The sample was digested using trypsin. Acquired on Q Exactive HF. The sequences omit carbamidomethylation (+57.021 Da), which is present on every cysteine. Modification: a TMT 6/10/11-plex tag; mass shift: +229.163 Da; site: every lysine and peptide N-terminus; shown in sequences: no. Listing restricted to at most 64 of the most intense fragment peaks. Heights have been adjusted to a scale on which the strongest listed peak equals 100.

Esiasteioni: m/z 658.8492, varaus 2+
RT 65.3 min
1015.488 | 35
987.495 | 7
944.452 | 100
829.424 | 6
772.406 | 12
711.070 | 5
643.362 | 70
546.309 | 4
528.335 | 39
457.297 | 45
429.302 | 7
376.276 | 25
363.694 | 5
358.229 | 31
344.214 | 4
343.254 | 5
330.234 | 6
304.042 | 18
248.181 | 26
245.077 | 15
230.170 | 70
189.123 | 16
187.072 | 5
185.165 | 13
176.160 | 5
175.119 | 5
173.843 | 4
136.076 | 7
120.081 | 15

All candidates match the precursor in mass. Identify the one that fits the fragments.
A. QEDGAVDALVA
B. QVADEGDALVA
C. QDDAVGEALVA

Result: B, QVADEGDALVA. Matched ions (b and y): 5 for A, 9 for B and 4 for C.

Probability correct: 0.99
Peak assignments:
| m/z | ion |
|---|---|
| 187.072 | int(AD) |
| 189.123 | y2 |
| 230.170 | cleaved tag |
| 245.077 | int(DE) |
| 330.234 | a1 |
| 358.229 | b1 |
| 429.302 | a2 |
| 457.297 | b2 |
| 528.335 | b3 |
| 643.362 | b4 |
| 772.406 | b5 |
| 829.424 | b6 |
| 944.452 | b7 |
| 987.495 | a8 |
| 1015.488 | b8 |